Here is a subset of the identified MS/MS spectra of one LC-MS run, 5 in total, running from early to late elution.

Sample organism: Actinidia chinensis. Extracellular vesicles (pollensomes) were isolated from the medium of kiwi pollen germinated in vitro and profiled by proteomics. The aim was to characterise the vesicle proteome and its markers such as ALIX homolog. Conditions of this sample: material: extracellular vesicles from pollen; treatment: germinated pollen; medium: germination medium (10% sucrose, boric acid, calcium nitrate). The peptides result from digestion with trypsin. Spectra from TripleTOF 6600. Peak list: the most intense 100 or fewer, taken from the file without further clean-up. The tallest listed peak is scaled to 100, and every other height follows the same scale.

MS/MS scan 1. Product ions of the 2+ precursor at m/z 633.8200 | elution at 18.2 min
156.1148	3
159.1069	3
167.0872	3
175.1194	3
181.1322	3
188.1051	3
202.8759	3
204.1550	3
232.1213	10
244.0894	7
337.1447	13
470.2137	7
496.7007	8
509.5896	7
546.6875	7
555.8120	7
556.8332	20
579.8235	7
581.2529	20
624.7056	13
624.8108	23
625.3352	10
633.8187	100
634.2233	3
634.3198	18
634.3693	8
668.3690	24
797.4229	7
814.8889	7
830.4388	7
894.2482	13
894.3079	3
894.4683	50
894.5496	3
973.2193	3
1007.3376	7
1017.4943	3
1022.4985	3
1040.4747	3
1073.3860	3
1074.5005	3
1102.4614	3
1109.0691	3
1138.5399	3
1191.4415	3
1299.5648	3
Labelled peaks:
ion	m/z
y1	175.1194
y6	668.3690
y7	797.4229
y8	894.4683
b5-H2O	581.2529
b9-H2O	1017.4943
b10-H2O	1074.5005
precursor-H2O 2+	624.8108
precursor 2+	633.8187
precursor 2+ M+1	634.3198
Top hit: EDKPEPPLEGR [90%]
Calculated monoisotopic mass: 1265.6252 Da | Matched intensity: 54% | Measured neutral mass: 1265.625 Da

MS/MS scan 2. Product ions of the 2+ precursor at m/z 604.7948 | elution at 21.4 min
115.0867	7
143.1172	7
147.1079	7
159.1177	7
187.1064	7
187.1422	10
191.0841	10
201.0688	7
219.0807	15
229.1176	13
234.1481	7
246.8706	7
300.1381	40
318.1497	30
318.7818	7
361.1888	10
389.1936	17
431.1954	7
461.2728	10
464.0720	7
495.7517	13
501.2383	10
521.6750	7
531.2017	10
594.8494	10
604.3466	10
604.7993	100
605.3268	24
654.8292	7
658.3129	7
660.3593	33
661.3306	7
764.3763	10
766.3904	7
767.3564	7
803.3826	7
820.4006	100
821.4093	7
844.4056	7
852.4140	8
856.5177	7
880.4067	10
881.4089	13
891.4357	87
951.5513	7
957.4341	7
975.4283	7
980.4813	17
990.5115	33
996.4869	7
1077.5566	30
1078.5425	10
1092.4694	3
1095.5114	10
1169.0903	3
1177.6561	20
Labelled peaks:
ion	m/z
y2	234.1481
y4	461.2728
y6	660.3593
y7	820.4006
y8	891.4357
y9	990.5115
y9 2+	495.7517
y10	1077.5566
b2	219.0807
b3	318.1497
b4	389.1936
b9	975.4283
y7-NH3	803.3826
b2-H2O	201.0688
b3-H2O	300.1381
b5-H2O	531.2017
b9-H2O	957.4341
a2	191.0841
a4	361.1888
int(SV)	187.1064
y7 M+1	821.4093
Top hit: MSVAC(cam)AQNLSK [99%]
Calculated monoisotopic mass: 1207.5689 Da | Matched intensity: 55% | Measured neutral mass: 1207.575 Da

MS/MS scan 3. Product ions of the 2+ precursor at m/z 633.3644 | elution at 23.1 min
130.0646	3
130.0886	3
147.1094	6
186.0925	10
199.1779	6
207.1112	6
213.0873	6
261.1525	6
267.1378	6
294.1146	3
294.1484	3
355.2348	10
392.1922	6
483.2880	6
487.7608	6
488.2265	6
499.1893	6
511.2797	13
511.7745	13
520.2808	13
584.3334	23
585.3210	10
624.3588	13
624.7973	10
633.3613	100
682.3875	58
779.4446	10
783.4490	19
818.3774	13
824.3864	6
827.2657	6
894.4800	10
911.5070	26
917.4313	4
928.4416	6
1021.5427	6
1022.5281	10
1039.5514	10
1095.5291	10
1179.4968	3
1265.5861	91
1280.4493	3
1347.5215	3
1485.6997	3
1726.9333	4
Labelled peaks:
ion	m/z
y3	261.1525
y7	682.3875
y8	783.4490
y9	911.5070
y10	1039.5514
y10 2+	520.2808
b3	355.2348
b4	483.2880
b5	584.3334
y1-NH3	130.0886
y9-NH3	894.4800
y10-H2O	1021.5427
y10-NH3	1022.5281
y10-H2O 2+	511.2797
y10-NH3 2+	511.7745
a2	199.1779
precursor-H2O 2+	624.3588
precursor 2+	633.3613
Top hit: LLQQTPPLNGGK [90%]
Calculated monoisotopic mass: 1264.7139 Da | Matched intensity: 58% | Measured neutral mass: 1264.714 Da

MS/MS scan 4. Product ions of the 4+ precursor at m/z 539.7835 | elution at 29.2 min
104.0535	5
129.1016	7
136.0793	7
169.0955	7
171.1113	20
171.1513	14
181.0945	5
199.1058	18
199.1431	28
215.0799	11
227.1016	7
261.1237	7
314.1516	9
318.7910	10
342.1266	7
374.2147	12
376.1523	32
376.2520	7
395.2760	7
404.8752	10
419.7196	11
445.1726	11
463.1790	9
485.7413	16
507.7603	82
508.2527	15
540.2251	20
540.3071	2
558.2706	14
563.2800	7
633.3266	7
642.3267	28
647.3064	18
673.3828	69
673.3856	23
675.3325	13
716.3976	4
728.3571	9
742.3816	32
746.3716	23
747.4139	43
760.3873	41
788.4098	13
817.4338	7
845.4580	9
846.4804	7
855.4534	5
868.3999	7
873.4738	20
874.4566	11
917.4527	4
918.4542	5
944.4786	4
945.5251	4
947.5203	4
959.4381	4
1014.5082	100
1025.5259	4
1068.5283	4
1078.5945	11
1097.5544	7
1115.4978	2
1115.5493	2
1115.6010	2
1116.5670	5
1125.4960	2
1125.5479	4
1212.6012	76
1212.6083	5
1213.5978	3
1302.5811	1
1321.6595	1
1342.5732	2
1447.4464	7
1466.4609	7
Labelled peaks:
ion	m/z
y3	376.2520
y6	673.3856
y7	788.4098
y8	917.4527
y9	1014.5082
y9 2+	507.7603
y10	1115.5493
y11	1212.6083
y11 3+	404.8752
y12 2+	642.3267
y14 2+	742.3816
b2	199.1431
b7	760.3873
b8	873.4738
y1-H2O	129.1016
y10-H2O	1097.5544
y12-H2O 2+	633.3266
b8-H2O	855.4534
a2	171.1513
int(AP)	169.0955
int(PT-CO)	171.1113
int(PT)	199.1058
int(PE)	227.1016
int(PY)	261.1237
int(PED)	342.1266
int(PYD)	376.1523
int(PYDS)	463.1790
int(PTPED)	540.2251
int(PYDSLA)	647.3064
Top hit: VVVPYDSLAPTPEDPAETKK [99%]
Calculated monoisotopic mass: 2155.1049 Da | Matched intensity: 54% | Measured neutral mass: 2155.105 Da

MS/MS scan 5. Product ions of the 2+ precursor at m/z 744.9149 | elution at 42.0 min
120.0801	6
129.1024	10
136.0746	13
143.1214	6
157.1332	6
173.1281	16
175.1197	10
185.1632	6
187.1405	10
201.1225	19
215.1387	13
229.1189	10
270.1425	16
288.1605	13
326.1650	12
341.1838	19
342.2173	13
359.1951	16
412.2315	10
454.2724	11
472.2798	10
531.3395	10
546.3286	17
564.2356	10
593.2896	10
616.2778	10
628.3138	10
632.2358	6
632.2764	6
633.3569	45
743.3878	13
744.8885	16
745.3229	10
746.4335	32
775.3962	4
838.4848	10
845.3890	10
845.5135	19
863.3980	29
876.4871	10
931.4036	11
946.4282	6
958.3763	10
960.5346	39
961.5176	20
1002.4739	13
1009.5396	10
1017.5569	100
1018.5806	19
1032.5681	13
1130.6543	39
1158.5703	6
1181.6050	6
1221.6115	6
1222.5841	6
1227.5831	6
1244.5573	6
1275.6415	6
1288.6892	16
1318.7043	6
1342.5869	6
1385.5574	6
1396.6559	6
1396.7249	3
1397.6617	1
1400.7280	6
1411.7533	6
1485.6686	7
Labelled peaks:
ion	m/z
y5	546.3286
y6	633.3569
y8	845.5135
y9	960.5346
y10	1017.5569
y11	1130.6543
y13	1288.6892
b2	201.1225
b3	288.1605
b4	359.1951
b5	472.2798
y1-H2O	129.1024
b3-H2O	270.1425
b4-H2O	341.1838
b5-H2O	454.2724
b9-H2O	838.4848
a2	173.1281
Top hit: SLSALGDVISSLAQK [99%]
Calculated monoisotopic mass: 1487.8195 Da | Matched intensity: 46% | Measured neutral mass: 1487.815 Da